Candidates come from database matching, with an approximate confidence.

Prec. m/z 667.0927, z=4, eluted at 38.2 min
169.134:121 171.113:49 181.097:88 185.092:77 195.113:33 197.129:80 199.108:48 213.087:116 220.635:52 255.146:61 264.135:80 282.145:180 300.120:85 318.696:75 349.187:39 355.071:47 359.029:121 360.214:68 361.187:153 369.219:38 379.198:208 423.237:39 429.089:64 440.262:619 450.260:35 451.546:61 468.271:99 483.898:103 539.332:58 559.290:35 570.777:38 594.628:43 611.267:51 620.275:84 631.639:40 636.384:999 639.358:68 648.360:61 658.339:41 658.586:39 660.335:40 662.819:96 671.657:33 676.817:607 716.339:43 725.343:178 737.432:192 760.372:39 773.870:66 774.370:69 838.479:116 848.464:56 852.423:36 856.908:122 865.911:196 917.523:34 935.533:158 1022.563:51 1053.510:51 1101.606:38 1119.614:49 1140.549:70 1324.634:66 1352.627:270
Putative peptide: PDSPYSRPHDSLPPPSPTTPVPAPR 0.99
Calculated mass: 2664.3296 Da; Protein: Docking protein 2 (DOK2, O60496); Position in protein: 267-291; Organism: Homo sapiens; Stretches of unproven order: P1-D2, P4-S11, P22-R25
Fragment ions:
440.26 y4
220.64 y4^2
539.33 y5
636.38 y6
318.70 y6^2
737.43 y7
369.22 y7^2
838.48 y8
935.53 y9
468.27 y9^2
1022.56 y10
1119.61 y11
213.09 b2
300.12 b3
620.28 b11^2
1352.63 b12
676.82 b12^2
451.55 b12^3
725.34 b13^2
483.90 b13^3
773.87 b14^2
865.91 b16^2
255.15 y2-NH3
423.24 y4-NH3
360.21 y7-H2O^2
917.52 y9-H2O
1101.61 y11-H2O
648.36 y13-H2O^2
611.27 b11-H2O^2
716.34 b13-H2O^2
856.91 b16-H2O^2
185.09 a2
1324.63 a12
169.13 internal PV-CO
171.11 internal PT-CO
181.10 internal PT-H2O
195.11 internal PP
197.13 internal PV
199.11 internal PT
264.14 internal PPS-H2O
282.15 internal PPS
379.20 internal PPPS
774.37 b14^2 iso1

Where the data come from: Sample organism: Homo sapiens. Proteolysis was carried out with trypsin. Fragmentation type: HCD.